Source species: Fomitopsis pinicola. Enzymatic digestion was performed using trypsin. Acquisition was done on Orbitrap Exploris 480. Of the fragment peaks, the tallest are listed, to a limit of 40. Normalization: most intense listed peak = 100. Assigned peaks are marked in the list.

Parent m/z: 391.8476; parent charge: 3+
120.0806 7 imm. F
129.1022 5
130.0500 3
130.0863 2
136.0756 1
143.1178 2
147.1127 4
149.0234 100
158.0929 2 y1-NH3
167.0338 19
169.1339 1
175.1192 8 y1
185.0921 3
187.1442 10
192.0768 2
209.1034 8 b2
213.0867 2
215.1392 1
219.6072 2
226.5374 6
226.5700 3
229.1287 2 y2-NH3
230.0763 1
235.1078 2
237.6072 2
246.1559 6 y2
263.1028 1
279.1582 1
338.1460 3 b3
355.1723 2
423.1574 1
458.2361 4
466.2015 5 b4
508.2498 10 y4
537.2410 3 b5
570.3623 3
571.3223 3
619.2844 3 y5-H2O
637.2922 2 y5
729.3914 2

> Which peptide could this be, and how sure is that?
AHEQAEDFAR
Estimated confidence: 99%

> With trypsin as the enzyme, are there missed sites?
None.

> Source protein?
Enhancer of mRNA-decapping protein 4 WD40 repeat region domain-containing protein (DAEQUDRAFT_757242, A0A165Q5L8, Daedalea quercina), residues 968 to 977 (not unique: other genes encoding it, 1).

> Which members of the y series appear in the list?
y1, y2, y4 and y5.